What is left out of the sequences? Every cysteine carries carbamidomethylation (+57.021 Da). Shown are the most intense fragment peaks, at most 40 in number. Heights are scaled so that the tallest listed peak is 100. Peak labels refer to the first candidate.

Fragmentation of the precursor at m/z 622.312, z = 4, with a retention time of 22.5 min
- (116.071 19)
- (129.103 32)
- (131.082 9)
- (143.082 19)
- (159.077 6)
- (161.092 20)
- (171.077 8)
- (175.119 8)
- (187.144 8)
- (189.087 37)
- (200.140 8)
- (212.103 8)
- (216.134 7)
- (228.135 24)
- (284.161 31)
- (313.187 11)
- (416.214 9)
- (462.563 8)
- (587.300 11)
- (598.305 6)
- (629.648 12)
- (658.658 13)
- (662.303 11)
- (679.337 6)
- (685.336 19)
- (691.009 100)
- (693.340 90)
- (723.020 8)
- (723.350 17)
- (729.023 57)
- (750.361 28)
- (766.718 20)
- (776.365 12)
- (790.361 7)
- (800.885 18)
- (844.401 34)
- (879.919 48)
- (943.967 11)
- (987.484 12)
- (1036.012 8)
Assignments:
m/z 175.12: y1+
m/z 662.30: y6+
m/z 790.36: y8+
m/z 587.30: y11++
m/z 693.34: y13++
m/z 462.56: y13+++
m/z 750.36: y14++
m/z 800.89: y15++
m/z 844.40: y16++
m/z 879.92: y17++
m/z 943.97: y18++
m/z 629.65: y18+++
m/z 987.48: y19++
m/z 658.66: y19+++
m/z 1036.01: y20++
m/z 691.01: y20+++
m/z 729.02: y21+++
m/z 766.72: y22+++
m/z 189.09: b2+
m/z 416.21: b4+
m/z 171.08: b2-H2O+
m/z 284.16: b3-H2O+
m/z 161.09: a2+
m/z 131.08: int AS-CO
m/z 159.08: int AS
m/z 200.14: int KA
m/z 212.10: int NP
m/z 216.13: int SK
m/z 228.14: int IN
m/z 313.19: int PSK
Peptide call: STINPSKASTNPDRVQGAGGQNMR, probability 99%
PTMs: none | Calculated monoisotopic mass: 2485.2092 Da | Bonds covered: 14 of 23 | Protein match: Nucleolar GTP-binding protein 2 (GNL2, Q13823) | Protein positions: 10-33 | Organism: Homo sapiens | Residues whose order the peaks leave open: S1-T2, P12-D13, R14-Q16, G17-A18, G19-M23

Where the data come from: Sample source (organism): Homo sapiens. Proteins were proteolysed with trypsin. Fragmentation was carried out by HCD.